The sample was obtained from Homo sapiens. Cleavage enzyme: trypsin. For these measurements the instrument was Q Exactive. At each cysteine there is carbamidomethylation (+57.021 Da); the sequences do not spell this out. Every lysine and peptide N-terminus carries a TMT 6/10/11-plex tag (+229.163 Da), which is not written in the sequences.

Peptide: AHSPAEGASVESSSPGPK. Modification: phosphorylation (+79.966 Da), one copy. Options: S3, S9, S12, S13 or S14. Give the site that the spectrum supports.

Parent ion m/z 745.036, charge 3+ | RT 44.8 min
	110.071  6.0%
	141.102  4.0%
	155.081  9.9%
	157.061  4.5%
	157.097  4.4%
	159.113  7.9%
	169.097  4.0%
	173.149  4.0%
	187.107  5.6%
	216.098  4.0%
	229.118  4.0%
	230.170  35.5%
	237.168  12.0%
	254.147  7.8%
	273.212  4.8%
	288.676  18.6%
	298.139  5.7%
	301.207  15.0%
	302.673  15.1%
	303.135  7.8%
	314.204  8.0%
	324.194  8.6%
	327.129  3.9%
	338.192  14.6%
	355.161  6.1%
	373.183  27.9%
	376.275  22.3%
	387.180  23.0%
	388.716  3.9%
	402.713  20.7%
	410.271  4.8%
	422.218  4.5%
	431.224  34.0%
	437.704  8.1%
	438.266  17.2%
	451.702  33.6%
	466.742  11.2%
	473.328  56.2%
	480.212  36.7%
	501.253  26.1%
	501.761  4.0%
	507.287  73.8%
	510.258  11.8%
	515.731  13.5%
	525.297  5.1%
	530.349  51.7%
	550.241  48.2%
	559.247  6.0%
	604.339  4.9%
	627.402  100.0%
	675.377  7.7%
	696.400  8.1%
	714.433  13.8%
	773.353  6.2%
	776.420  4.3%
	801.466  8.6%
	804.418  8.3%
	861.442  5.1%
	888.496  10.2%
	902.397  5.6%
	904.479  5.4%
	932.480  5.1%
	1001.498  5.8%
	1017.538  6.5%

Putting the modification on S3 matches b_5^2 at 387.180, b_6^2 at 451.702 and b_7^2 at 480.212; putting it on S9 does not. The observation of b_5^2 at 387.180, b_6^2 at 451.702 and b_7^2 at 480.212 is consistent with S3 and inconsistent with S12. S3 accounts for b_5^2 at 387.180, b_6^2 at 451.702 and b_7^2 at 480.212, which S13 cannot do. The modification is assigned to S3: AHS(ph)PAEGASVESSSPGPK.

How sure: confident
Labelled peaks: y_4 = 627.40, b_3-H3PO4 = 507.29, y_2 = 473.33, y_3 = 530.35, b_9-H2O^2 = 550.24, b_7^2 = 480.21, cleaved tag = 230.17, b_7-H3PO4^2 = 431.22, b_6^2 = 451.70, b_5^2 = 387.18, y_1 = 376.28, b_6-H3PO4^2 = 402.71, b_2 = 438.27, b_4-H3PO4^2 = 302.67, b_1 = 301.21, b_5-H3PO4^2 = 338.19, y_5 = 714.43, b_8^2 = 515.73, y_2^2 = 237.17, b_9-H3PO4^2 = 510.26, b_8-H3PO4^2 = 466.74, y_7 = 888.50, internal PG = 155.08, y_6 = 801.47, b_6-H3PO4 = 804.42, y_4^2 = 314.20, internal SV-CO = 159.11, b_3^2 = 303.14, b_3-H3PO4^2 = 254.15, b_5-H3PO4 = 675.38, y_8 = 1017.54, b_5 = 773.35, internal PAEG = 355.16, imm(H) = 110.07, b_9^2 = 559.25, internal PAE = 298.14, b_6 = 902.40, internal SV = 187.11, b_8-H3PO4 = 932.48, b_7-H3PO4 = 861.44, b_4-H3PO4 = 604.34, a_1 = 273.21, a_2 = 410.27, internal PA-CO = 141.10, internal PA = 169.10, internal GAS = 216.10, internal VE = 229.12